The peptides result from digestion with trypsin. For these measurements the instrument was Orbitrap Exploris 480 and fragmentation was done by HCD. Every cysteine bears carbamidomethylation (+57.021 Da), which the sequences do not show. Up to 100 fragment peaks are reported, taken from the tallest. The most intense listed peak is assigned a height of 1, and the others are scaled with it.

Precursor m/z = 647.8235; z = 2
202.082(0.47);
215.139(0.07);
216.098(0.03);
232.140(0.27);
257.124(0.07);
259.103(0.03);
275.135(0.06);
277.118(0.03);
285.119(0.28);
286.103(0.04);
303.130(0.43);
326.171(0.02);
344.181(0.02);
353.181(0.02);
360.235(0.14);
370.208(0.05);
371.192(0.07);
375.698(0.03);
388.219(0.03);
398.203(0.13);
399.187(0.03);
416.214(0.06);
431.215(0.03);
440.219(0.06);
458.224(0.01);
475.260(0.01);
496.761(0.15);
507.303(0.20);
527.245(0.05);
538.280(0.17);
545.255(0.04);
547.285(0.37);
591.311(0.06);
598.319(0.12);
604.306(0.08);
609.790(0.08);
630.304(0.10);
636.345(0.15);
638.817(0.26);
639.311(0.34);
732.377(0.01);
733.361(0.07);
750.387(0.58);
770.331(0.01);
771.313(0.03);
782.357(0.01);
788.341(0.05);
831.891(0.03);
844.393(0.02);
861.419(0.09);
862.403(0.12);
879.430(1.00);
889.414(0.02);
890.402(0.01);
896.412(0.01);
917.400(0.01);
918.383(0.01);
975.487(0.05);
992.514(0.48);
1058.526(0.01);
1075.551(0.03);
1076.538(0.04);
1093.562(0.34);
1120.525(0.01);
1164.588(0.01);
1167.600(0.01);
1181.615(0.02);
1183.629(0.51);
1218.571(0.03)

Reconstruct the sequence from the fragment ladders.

The precursor sits at m/z 647.8235 with charge 2+, so the neutral mass is 1293.632 Da.

y ladder (C-terminus first), start = water + proton (19.018):
y2 232.140: +213.122 = tentatively G + R, or N + V, order unknown
y3 360.235: +128.095 = K
y4 507.303: +147.068 = F
y5 636.345: +129.042 = E
y6 750.387: +114.042 = N
y7 879.430: +129.043 = E
y8 992.514: +113.084 = L/I
y9 1093.562: +101.048 = T
Remainder from the last y ion to MH+: 201.08 = tentatively N + S, order unknown

b series, N-terminal residue first, counted from a proton (1.007):
b2 202.082: +201.075 = tentatively N + S, order unknown
b3 303.130: +101.048 = T
b4 416.214: +113.084 = L/I
b5 545.255: +129.041 = E
b7 788.341: +243.086 = tentatively D + Q, or E + N, or G + W, order unknown
b 1120.525: +332.184 = residues not identified by this step
Delta (MH+ - H2O - last b): 156.10 = R

b 1120.525 plus y 232.140 differs from the neutral mass plus two protons by 57.02 = G

Combined: <gap 201.075>TLENEFKGR. These steps give only the mass of each gap. Leu and Ile weigh the same, so both are written L.

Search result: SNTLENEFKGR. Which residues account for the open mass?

201.075: SN, 201.075 by calculation
Total: 1293.631 Da calculated, 1293.632 Da from the precursor.

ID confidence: almost certain
Annotated peaks:
m/z 879.430: y7
m/z 750.387: y6
m/z 992.514: y8
m/z 202.082: b2
m/z 303.130: b3
m/z 547.285: y9++
m/z 1093.562: y9
m/z 639.311: p-NH3++
m/z 285.119: b3-H2O
m/z 232.140: y2
m/z 638.817: p-H2O++
m/z 507.303: y4
m/z 538.280: y9-H2O++
m/z 496.761: y8++
m/z 636.345: y5
m/z 360.235: y3
m/z 398.203: b4-H2O
m/z 862.403: y7-NH3
m/z 861.419: y7-H2O
m/z 604.306: y10++
m/z 215.139: int. TL
m/z 733.361: y6-NH3
m/z 275.135: a3
m/z 440.219: y7++
m/z 416.214: b4
m/z 975.487: y8-NH3
m/z 527.245: b5-H2O
m/z 788.341: b7
m/z 545.255: b5
m/z 1076.538: y9-NH3
m/z 286.103: b3-NH3
m/z 388.219: a4
m/z 375.698: y6++
m/z 399.187: b4-NH3
m/z 771.313: b7-NH3
m/z 431.215: y7-H2O++
m/z 216.098: int. NT
m/z 1075.551: y9-H2O
m/z 277.118: int. EF
m/z 344.181: int. TLE
m/z 326.171: int. TLE-H2O
m/z 770.331: b7-H2O
m/z 732.377: y6-H2O
m/z 1120.525: b10
m/z 917.400: b8-H2O
m/z 918.383: b8-NH3
m/z 458.224: int. NTLE